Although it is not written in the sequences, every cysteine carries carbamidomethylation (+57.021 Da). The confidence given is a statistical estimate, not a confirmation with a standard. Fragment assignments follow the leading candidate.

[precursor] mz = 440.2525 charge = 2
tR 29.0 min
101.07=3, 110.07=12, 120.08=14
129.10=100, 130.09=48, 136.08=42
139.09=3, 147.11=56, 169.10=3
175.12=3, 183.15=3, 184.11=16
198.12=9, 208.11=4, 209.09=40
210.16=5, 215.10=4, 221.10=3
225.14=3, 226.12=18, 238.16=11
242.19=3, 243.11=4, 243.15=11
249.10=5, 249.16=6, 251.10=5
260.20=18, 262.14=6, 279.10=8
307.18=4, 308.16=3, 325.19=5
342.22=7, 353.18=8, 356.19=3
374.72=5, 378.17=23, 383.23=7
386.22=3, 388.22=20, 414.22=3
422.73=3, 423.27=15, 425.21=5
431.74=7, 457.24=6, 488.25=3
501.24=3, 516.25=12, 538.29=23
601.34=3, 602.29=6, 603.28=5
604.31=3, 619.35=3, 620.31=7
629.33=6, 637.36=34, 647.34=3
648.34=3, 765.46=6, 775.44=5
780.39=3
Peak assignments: y_1 +K at 147.11 | y_2 +L at 260.20 | y_3 +Y at 423.27 | y_4 +D at 538.29 | y_5 +V at 637.36 | y_6 +K at 765.46 | y_6++ at 383.23 | b_2 +NK at 243.15 | b_3 +V at 342.22 | b_4 +D at 457.24 | b_5 +Y at 620.31 | y_1-H2O at 129.10 | y_1-NH3 at 130.09 | y_2-H2O at 242.19 | y_5-H2O at 619.35 | y_6-NH3++ at 374.72 | b_2-H2O at 225.14 | b_2-NH3 at 226.12 | b_3-NH3 at 325.19 | b_5-NH3 at 603.28 | parent-NH3++ at 431.74 | internal-VD at 215.10 | internal-DY-CO at 251.10 | internal-DY at 279.10 | internal-VDY at 378.17 | immonium Y at 136.08
Sequence: NKVDYLK
Estimated confidence: 99%
PTMs: none
Precursor mass error: +4.9 ppm
Bonds covered: 6 of 6
Precursor neutral mass: 878.490 Da
Residues the ladder does not order: none

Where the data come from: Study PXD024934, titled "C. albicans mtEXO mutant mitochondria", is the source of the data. Origin (species): Candida albicans. Recorded for this sample: material: isolated mitochondria; extract: FASP trypsin digest. Proteins were cut into peptides with trypsin. Instrument = LTQ Orbitrap Elite; fragmentation = HCD.